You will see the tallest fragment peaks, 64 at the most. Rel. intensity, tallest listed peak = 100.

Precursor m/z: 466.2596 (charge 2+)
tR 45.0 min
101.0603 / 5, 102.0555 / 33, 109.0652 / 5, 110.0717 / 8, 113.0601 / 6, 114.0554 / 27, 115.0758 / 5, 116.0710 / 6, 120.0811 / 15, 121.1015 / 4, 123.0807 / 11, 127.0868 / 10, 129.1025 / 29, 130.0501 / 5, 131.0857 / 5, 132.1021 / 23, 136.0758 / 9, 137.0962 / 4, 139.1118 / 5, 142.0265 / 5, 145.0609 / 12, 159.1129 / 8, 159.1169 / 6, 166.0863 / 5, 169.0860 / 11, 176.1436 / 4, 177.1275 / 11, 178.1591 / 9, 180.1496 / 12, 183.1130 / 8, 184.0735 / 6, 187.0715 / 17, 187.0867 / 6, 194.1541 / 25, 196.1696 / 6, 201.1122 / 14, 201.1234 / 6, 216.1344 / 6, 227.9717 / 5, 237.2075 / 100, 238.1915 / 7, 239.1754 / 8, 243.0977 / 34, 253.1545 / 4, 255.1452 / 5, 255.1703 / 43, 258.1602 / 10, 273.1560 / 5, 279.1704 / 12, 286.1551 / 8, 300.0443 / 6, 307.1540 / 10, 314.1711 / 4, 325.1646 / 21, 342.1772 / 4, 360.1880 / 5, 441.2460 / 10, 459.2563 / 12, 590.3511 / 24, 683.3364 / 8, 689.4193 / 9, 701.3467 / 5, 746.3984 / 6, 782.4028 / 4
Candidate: [+42.0106]-AEVGSKSVL (prob. 0.99)
Mods: acetylation on the N-terminus; Mass error: +2.6 ppm; Backbone bonds with an ion: 5 of 8; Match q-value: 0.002; Species: Mus musculus; Neutral mass: 930.505 Da
Assignments:
| m/z | ion |
|---|---|
| 132.1021 | y1 |
| 590.3511 | y6 |
| 689.4193 | y7 |
| 114.0554 | b1 |
| 243.0977 | b2 |
| 701.3467 | b7 |
| 258.1602 | y5-H2O(2+) |
| 683.3364 | b7-H2O |
| 782.4028 | b8-H2O |
| 314.1711 | a3 |
| 102.0555 | immonium E |

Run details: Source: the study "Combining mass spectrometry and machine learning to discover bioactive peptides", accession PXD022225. Species of origin: Mus musculus. The sample: material: brain; strain: C57BL/KS; genotype: Lepr db/+; health: lean control; time: age 15 weeks. No digest: the peptides were measured without adding a protease. For these spectra the fragmentation method was HCD.